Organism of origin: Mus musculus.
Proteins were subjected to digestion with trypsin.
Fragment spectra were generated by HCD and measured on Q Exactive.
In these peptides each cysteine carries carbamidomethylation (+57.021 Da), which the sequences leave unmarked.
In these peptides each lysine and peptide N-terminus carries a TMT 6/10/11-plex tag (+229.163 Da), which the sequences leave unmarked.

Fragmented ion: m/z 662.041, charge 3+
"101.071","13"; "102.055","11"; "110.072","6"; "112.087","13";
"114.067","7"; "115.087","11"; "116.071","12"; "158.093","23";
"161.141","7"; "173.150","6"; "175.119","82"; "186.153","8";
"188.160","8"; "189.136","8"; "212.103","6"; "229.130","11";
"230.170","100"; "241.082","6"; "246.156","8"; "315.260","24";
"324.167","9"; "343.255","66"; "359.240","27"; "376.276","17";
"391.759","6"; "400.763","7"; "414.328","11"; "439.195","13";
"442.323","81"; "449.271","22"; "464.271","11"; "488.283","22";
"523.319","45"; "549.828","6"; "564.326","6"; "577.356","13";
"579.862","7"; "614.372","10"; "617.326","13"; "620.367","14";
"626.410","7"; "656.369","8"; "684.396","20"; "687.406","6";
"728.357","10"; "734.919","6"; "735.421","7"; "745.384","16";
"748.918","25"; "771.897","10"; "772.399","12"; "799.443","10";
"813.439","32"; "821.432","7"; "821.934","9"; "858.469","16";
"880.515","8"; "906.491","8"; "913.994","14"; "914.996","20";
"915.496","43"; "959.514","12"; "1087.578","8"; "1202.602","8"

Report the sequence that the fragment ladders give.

The precursor at m/z 662.041, charge 3+, has a neutral mass of 1983.101 Da.

Here is the y series, read from the C-terminus and starting from water plus a proton (19.018):
y1 175.119: +156.101 = R
y2 246.156: +71.037 = A
y3 359.240: +113.084 = L/I
y4 488.283: +129.043 = E
y5 617.326: +129.043 = E
y6 745.384: +128.058 = Q
y7 858.469: +113.085 = L/I
y8 959.514: +101.045 = T
y9 1087.578: +128.064 = Q
y10 1202.602: +115.024 = D
From the final y ion to the full peptide (MH+): 781.51 = an unread stretch

b series, reading in from the N-terminus, initial value a proton (1.007):
b1 343.255: +342.248 = L/I with the terminal +229.16
b2 442.323: +99.068 = V
b4 626.410: +184.087 = a gap that could be P + S

Between the cleavages of b 626.410 and y 1202.602, by the precursor mass: 156.10 = R

These steps get as far as LV[gap 184.087]RDQTLQEELAR, leaving the gaps open. Read L as L or I.

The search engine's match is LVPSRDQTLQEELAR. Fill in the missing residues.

PS weighs 184.085, for the gap of 184.087.
Peptide mass: 1983.095 Da (calculated).

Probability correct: 99%
Peak labels: 175.119 is y1, 246.156 is y2, 359.240 is y3, 488.283 is y4, 617.326 is y5, 745.384 is y6, 858.469 is y7, 959.514 is y8, 1087.578 is y9, 1202.602 is y10, 771.897 is y13^2, 821.432 is y14^2, 343.255 is b1, 442.323 is b2, 626.410 is b4, 391.759 is b5^2, 449.271 is b6^2, 620.367 is b9^2, 684.396 is b10^2, 748.918 is b11^2, 813.439 is b12^2, 158.093 is y1-NH3, 229.130 is y2-NH3, 728.357 is y6-NH3, 880.515 is b6-NH3, 315.260 is a1, 414.328 is a2, 656.369 is p-NH3^3, 101.071 is Q immonium, 102.055 is E immonium, 112.087 is R-NH3 immonium, 230.170 is intact tag, 772.399 is y13^2+i, 821.934 is y14^2+i